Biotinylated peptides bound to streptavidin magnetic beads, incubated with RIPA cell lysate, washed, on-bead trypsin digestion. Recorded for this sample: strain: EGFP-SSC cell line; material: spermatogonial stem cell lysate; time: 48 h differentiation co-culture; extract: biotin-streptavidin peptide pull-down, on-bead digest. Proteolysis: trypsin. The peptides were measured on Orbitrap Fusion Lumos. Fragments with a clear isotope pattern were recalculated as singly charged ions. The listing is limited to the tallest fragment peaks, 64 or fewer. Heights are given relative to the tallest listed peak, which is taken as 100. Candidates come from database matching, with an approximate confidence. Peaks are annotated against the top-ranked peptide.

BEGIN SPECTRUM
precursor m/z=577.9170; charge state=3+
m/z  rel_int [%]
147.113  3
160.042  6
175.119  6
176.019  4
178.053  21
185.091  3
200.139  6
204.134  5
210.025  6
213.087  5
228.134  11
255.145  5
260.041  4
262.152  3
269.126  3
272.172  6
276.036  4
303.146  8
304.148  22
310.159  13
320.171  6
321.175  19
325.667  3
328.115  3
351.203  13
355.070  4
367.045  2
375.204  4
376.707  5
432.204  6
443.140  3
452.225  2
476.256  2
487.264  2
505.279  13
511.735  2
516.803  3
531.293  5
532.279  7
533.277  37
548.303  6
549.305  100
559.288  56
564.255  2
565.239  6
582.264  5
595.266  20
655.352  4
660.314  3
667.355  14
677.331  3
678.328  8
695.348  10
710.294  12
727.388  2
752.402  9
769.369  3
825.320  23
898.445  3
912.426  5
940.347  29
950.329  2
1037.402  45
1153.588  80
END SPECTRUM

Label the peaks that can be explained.
175.12 -> y1 +R | 272.17 -> y2 +P | 432.20 -> y3 +C(cam) | 595.27 -> y4 +Y | 710.29 -> y5 +D | 825.32 -> y6 +D | 940.35 -> y7 +D | 1037.40 -> y8 +P | 582.26 -> b5 | 695.35 -> b6 +L | 511.74 -> b9(2+) +PDD | 255.15 -> y2-17 | 564.26 -> b5-18 | 565.24 -> b5-17 | 677.33 -> b6-18 | 667.36 -> a6 | 328.12 -> int. PDD | 443.14 -> int. PDDD | 452.23 -> int. HSNL

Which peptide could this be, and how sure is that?
#1 KDHSNLPDDDYC(cam)PR (near certain)

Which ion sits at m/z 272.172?
m/z 272.172 = y2; the last 2 residues (PR), charge 1+.

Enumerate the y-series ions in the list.
y1, y2, y3, y4, y5, y6, y7 and y8.

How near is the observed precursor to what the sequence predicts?
Expected m/z 577.9179; deviation -1.5 ppm.

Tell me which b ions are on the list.
b5, b6 and b9.